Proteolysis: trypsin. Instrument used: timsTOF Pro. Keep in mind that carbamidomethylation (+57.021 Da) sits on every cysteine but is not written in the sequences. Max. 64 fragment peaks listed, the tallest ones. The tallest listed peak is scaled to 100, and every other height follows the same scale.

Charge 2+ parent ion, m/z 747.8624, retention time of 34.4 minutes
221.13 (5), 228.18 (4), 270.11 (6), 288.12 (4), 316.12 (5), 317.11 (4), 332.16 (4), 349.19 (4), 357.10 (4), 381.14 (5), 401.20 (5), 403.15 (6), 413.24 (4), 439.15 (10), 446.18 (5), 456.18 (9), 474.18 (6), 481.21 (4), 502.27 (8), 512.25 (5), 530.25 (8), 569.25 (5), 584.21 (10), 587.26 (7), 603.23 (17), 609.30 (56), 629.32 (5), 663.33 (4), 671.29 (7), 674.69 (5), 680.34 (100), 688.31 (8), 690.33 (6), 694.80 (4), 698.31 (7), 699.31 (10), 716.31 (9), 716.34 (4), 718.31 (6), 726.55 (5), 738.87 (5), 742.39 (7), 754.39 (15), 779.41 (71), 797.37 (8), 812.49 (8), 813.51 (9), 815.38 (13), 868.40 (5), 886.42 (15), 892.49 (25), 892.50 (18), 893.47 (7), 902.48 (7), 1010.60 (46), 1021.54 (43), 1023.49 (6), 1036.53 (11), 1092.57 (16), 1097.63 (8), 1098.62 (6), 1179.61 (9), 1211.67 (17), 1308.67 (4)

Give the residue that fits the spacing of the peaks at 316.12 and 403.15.
The gap comes to 87.03. The residue that fits is serine (S), residue mass 87.03.

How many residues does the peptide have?
Residues: 14.

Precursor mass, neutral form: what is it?
The neutral mass is 1493.710 Da, from (m/z − 1.00728) × 2.

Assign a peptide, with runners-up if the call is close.
GEESAELVAPYAMK [0.99]

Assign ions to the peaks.
- y3, 349.19
- y4, 512.25
- y5, 609.30
- y6, 680.34
- y7, 779.41
- y8, 892.49
- y9, 1021.54
- y10, 1092.57
- y11, 1179.61
- y12, 1308.67
- b3, 316.12
- b4, 403.15
- b5, 474.18
- b6, 603.23
- b7, 716.31
- b8, 815.38
- b9, 886.42
- y3-NH3, 332.16
- y6-NH3, 663.33
- y9-H2O²⁺, 502.27
- b5-H2O, 456.18
- b7-H2O, 698.31
- b8-H2O, 797.37
- b9-H2O, 868.40
- a3, 288.12
- a7, 688.31
- parent-H2O²⁺, 738.87
- internal-SAEL, 401.20
- internal-AELV, 413.24

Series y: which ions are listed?
y3, y4, y5, y6, y7, y8, y9, y10, y11 and y12.

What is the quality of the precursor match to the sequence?
Theoretical m/z = 747.8609, thus error = +2.0 ppm.